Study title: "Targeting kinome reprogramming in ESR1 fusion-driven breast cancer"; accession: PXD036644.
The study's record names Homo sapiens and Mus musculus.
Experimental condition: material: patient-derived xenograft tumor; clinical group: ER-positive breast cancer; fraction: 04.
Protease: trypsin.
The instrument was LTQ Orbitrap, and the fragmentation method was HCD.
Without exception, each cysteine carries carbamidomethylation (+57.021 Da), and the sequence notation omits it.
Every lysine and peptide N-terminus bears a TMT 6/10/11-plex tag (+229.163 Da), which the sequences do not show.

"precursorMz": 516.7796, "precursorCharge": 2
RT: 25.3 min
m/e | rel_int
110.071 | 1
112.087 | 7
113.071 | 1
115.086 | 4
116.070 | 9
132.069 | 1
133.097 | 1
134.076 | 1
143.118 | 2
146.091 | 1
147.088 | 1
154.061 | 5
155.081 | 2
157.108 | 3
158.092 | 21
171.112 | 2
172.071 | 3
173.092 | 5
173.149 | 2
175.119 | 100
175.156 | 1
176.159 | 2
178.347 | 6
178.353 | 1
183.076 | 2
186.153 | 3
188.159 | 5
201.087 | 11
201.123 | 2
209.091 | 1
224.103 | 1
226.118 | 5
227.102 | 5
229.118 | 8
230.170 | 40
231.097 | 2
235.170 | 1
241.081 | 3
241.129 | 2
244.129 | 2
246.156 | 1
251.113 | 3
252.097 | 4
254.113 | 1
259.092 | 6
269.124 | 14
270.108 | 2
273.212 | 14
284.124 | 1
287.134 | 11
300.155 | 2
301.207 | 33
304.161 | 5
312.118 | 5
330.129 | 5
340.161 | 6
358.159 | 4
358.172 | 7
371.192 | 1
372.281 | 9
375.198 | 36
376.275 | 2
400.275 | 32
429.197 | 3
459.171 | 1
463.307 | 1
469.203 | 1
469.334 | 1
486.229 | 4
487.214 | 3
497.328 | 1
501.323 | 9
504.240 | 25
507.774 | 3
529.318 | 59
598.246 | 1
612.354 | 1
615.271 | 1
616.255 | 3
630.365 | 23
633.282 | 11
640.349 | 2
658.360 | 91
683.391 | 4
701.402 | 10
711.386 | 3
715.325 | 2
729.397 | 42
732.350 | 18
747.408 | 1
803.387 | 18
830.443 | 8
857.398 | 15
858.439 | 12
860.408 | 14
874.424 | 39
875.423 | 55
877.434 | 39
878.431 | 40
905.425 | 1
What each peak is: 175.12 y1, 304.16 y2, 375.20 y3, 504.24 y4, 633.28 y5, 732.35 y6, 301.21 b1, 400.28 b2, 529.32 b3, 658.36 b4, 729.40 b5, 858.44 b6, 157.11 y1-H2O, 158.09 y1-NH3, 287.13 y2-NH3, 358.17 y3-NH3, 486.23 y4-H2O, 487.21 y4-NH3, 615.27 y5-H2O, 616.26 y5-NH3, 715.33 y6-NH3, 640.35 b4-H2O, 711.39 b5-H2O, 273.21 a1, 372.28 a2, 501.32 a3, 630.37 a4, 701.40 a5, 830.44 a6, 507.77 p-H2O 2+, 173.09 int EA-CO, 183.08 int EA-H2O, 201.09 int EA, 201.12 int VE-CO, 229.12 int VE, 231.10 int EE-CO, 241.08 int EE-H2O, 259.09 int EE, 312.12 int EEA-H2O, 330.13 int EEA, 358.16 int VEE, 429.20 int VEEA, 459.17 int EEAE, 112.09 Imm-R-NH3, 230.17 cleaved tag
Peptide candidates:
1. AVEEAER (confidence 98%)
Modifications: only the fixed ones
Formula: C40[13C]4H74N11[15N]O16
Monoisotopic mass: 1031.5450 Da
Protein match: Ubiquitin carboxyl-terminal hydrolase 8 (USP8, P40818)
Location: 98-104
Organism: Homo sapiens